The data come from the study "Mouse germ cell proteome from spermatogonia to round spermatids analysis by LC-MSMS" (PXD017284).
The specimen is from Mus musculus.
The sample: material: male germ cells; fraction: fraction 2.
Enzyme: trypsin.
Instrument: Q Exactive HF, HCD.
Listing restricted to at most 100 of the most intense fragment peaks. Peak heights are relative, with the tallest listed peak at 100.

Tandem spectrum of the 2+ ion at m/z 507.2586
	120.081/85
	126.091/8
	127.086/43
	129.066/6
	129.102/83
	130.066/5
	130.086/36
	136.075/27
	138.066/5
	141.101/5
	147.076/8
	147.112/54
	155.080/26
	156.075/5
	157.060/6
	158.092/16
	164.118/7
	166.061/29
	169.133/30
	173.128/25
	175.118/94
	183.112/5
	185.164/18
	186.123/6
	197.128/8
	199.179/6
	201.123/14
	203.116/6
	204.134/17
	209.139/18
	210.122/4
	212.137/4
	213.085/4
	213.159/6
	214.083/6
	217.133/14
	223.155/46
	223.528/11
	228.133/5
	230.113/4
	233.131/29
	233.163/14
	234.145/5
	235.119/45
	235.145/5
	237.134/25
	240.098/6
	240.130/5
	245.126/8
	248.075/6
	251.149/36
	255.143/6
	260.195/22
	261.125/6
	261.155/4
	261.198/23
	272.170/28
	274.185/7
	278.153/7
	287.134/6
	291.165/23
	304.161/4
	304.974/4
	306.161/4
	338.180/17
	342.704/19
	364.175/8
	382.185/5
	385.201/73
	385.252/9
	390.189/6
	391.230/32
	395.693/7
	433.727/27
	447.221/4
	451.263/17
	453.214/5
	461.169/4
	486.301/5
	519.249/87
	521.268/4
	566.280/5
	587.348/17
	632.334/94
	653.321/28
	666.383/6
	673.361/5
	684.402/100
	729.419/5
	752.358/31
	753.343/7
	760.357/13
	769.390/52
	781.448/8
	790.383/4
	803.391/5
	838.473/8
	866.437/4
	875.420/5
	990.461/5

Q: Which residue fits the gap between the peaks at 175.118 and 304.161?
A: The step is 129.043; glutamate (E) has residue mass 129.043 and matches it.

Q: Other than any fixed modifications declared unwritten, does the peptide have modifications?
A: No, none.

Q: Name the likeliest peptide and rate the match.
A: FPHLSQER (99%)

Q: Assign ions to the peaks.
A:
120.08,F immonium
158.09,y1-NH3
175.12,y1
217.13,a2
245.13,b2
287.13,y2-NH3
304.16,y2
338.18,int HLS
364.18,b3-H2O
382.19,b3
385.20,y6 2+
433.73,y7 2+
519.25,y4
632.33,y5
752.36,y6-NH3
769.39,y6
866.44,y7

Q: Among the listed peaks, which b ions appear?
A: b2 and b3.

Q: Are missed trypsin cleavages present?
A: None were missed.